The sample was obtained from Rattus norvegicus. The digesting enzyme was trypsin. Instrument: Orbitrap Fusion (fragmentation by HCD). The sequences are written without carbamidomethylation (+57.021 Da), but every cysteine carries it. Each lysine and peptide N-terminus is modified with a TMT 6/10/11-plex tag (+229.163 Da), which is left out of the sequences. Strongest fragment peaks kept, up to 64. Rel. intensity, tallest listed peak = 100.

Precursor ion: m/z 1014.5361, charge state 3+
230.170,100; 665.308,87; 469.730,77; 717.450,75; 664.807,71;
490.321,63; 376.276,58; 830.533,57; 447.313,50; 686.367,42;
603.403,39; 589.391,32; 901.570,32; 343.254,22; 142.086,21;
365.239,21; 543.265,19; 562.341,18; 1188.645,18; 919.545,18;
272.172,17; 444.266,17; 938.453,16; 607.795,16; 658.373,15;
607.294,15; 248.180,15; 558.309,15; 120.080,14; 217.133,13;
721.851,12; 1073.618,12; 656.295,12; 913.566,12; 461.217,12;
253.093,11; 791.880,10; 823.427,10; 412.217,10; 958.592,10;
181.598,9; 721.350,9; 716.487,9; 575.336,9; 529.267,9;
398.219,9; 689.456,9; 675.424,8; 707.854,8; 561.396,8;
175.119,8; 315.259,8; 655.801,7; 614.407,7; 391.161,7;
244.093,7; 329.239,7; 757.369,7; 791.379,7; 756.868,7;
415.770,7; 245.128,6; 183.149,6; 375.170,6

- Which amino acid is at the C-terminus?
  Lysine [K].

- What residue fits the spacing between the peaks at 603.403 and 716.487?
  Measured gap 113.084 versus residue mass 113.084: a match to leucine or isoleucine (L/I).

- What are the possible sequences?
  {"LFVQLAGDDM[+15.9949]EVSATELM[+15.9949]NILNK": 0.99}

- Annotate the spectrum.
  376.28,y1
603.40,y3
716.49,y4
415.77,y5^2+
343.25,b1
490.32,b2
589.39,b3
717.45,b4
830.53,b5
901.57,b6
958.59,b7
1073.62,b8
1188.65,b9
913.57,y6-CH4SO
315.26,a1
561.40,a3
689.46,a4
244.09,AGD internal
375.17,LM[+15.9949]N internal
120.08,imm. F
230.17,tag ion

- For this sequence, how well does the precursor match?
  Since the calculated m/z is 1014.5362, the error works out to -0.1 ppm.

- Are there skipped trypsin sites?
  Zero.